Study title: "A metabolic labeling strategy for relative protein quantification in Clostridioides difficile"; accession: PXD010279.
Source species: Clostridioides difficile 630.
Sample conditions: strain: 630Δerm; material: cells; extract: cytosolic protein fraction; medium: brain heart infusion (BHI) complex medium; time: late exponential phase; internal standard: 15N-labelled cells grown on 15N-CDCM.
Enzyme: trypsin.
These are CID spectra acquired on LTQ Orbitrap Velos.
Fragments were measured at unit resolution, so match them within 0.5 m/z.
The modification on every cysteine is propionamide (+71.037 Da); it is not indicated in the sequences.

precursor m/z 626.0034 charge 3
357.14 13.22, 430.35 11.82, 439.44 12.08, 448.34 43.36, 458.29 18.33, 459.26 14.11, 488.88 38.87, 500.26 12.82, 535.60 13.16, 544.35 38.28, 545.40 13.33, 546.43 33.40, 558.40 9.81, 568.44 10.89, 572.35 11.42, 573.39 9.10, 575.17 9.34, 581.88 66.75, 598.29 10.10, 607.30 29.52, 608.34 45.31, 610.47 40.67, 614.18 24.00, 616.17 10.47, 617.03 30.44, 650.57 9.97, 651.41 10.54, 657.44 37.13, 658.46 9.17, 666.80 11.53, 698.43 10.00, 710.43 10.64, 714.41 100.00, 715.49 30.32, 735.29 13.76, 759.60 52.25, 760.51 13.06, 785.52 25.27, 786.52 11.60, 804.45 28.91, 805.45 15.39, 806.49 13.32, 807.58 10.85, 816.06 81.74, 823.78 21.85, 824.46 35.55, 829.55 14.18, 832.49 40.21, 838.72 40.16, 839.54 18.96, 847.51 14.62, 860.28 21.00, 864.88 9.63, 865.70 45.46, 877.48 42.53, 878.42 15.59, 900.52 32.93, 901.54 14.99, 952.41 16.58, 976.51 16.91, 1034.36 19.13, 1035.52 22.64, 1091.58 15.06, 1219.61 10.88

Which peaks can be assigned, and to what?
430.35,y4+
544.35,y5+
657.44,y6+
714.41,y7+
785.52,y8+
900.52,y9+
500.26,y10++
832.49,y16++
458.29,b4+
572.35,b5+
735.29,b6+
877.48,b8+
976.51,b9+
488.88,b9++
1091.58,b10+
546.43,b10++
581.88,b11++
1219.61,b12+
610.47,b12++
666.80,b13++
759.60,b15++
816.06,b16++
865.70,b17++
545.40,y5+ isotope
658.46,y6+ isotope
715.49,y7+ isotope
786.52,y8+ isotope
878.42,b8+ isotope
901.54,y9+ isotope

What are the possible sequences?
1. IVNMNYAAVDAGINALVK 0.99

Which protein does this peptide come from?
Pyruvate:ferredoxin oxidoreductase (pfo, Q183B6), residues 596 to 613.